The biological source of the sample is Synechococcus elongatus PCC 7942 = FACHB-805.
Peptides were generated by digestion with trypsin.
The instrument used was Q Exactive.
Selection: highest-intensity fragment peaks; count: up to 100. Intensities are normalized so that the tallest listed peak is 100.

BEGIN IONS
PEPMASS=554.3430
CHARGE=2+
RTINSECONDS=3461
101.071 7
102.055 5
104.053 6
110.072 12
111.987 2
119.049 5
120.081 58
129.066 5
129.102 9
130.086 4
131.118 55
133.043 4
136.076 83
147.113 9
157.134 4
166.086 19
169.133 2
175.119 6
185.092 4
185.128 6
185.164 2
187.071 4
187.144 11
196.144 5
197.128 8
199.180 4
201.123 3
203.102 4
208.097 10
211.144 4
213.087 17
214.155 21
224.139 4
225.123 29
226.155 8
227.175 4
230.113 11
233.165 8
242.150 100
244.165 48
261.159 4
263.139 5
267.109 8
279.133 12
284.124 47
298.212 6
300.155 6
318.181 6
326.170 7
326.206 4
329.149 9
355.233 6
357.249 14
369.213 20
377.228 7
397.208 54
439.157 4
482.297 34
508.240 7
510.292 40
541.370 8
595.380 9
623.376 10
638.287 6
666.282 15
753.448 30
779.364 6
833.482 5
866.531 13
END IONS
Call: IQLPDALLPK, 99%
Elemental formula: C52H90N12O14 | Share of listed intensity explained: 47% | Backbone bonds with an ion: 6 of 9 | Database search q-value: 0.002 | Protein match: Phosphate-binding protein (Synpcc7942_2444, Q31KE5) | Protein's organism: Synechococcus elongatus | Order not shown by the fragments: I1-Q2, P4-D5, A6-L7
Assigned peaks:
101.071,immonium Q
129.102,y1-18
130.086,y1-17
147.113,y1
214.155,a2
224.139,b2-18
225.123,b2-17
226.155,y2-18
242.150,b2
244.165,y2
284.124,internal-PDA
298.212,internal-ALL
300.155,internal-DAL
326.170,internal-LPD
355.233,b3
357.249,y3
377.228,y7(2+)
397.208,internal-LPDA
510.292,internal-PDALL
541.370,y5
753.448,y7
866.531,y8